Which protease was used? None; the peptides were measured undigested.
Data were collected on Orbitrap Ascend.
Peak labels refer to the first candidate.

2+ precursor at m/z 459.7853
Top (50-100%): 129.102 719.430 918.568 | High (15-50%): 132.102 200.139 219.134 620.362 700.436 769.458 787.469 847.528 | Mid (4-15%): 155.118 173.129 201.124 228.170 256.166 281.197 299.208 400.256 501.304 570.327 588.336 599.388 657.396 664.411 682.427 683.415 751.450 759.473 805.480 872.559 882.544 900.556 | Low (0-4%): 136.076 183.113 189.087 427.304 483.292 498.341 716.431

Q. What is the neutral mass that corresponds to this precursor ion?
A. Subtract 1.00728 from the m/z and multiply the result by 2: 917.556 Da.

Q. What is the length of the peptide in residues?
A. A total of 9 residues.

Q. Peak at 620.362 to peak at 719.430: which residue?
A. The peaks are 99.068 apart, matching valine (V) with residue mass 99.068.

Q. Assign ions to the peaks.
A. 132.102 y1, 219.134 y2, 620.362 y6, 719.430 y7, 847.528 y8, 200.139 b2, 299.208 b3, 427.304 b4, 498.341 b5, 599.388 b6, 700.436 b7, 787.469 b8, 201.124 y2-H2O, 183.113 b2-NH3, 281.197 b3-H2O, 682.427 b7-H2O, 683.415 b7-NH3, 769.458 b8-H2O, 759.473 a8, 918.568 prec, 189.087 int TS, 228.170 int KV, 400.256 int VKAT

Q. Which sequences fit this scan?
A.
- AKVKATTSL (prob. 99%)

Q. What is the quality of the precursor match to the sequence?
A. The calculated m/z is 459.7846, so the error is +1.6 ppm.

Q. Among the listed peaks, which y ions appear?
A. y1, y2, y6, y7 and y8.